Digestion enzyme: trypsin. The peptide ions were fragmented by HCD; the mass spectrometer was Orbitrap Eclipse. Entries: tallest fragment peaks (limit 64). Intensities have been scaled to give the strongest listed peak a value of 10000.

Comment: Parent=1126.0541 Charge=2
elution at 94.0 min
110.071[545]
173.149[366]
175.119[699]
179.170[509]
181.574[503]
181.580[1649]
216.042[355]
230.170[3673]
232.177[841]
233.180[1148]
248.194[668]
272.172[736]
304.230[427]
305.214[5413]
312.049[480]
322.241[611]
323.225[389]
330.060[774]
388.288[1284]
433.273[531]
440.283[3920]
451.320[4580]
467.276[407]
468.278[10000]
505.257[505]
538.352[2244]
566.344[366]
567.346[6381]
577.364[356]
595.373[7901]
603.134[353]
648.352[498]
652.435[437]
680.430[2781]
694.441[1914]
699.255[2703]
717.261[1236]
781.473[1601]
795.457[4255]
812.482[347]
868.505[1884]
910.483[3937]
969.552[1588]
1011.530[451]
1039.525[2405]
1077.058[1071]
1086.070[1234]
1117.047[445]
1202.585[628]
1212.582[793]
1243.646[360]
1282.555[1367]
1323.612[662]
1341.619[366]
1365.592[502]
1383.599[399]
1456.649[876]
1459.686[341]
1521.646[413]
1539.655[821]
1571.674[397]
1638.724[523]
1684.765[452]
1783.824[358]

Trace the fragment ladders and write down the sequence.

Precursor neutral mass is 2250.094 Da (m/z 1126.0541, charge state 2+).

Start at 19.018 (water plus a proton) and follow the y series from the C-terminus:
y1 451.320: +432.302 = K(+304.21)
y2 538.352: +87.032 = S
y3 595.373: +57.021 = G
y4 694.441: +99.068 = V
y5 781.473: +87.032 = S
y6 868.505: +87.032 = S
y7 969.552: +101.047 = T
y8 1212.582: +243.030 = Y(+79.97)
y9 1341.619: +129.037 = E
y10 1456.649: +115.030 = D
y11 1571.674: +115.025 = D
y12 1684.765: +113.091 = L/I
y13 1783.824: +99.059 = V
How far from the last y ion to MH+? 467.28 = Y with the terminal +304.21

b series, read from the N-terminus, beginning at a proton (1.007):
b1 468.278: +467.271 = Y with the terminal +304.21
b2 567.346: +99.068 = V
b3 680.430: +113.084 = L/I
b4 795.457: +115.027 = D
b5 910.483: +115.026 = D
b6 1039.525: +129.042 = E
b7 1282.555: +243.030 = Y(+79.97)
b8 1383.599: +101.044 = T

Calculated mass 2250.095 Da; matched peptide [+304.2071]-YVLDDEY[+79.9663]TSSVGSK[+304.2071]. These steps cannot tell L from I.

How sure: 0.99
Annotation: 451.320 is y1; 538.352 is y2; 595.373 is y3; 694.441 is y4; 781.473 is y5; 868.505 is y6; 969.552 is y7; 1212.582 is y8; 1341.619 is y9; 1456.649 is y10; 1571.674 is y11; 1684.765 is y12; 1783.824 is y13; 468.278 is b1; 567.346 is b2; 680.430 is b3; 795.457 is b4; 910.483 is b5; 1039.525 is b6; 1282.555 is b7; 1383.599 is b8; 577.364 is y3-H2O; 1323.612 is y9-H2O; 1365.592 is b8-H2O; 1539.655 is b10-H2O; 1638.724 is b11-H2O; 440.283 is a1; 652.435 is a3; 1011.530 is a6; 1077.058 is precursor-H3PO4²⁺; 1117.047 is precursor-H2O²⁺; 603.134 is int DDEY[+79.9663]; 216.042 is imm Y(ph); 305.214 is intact tag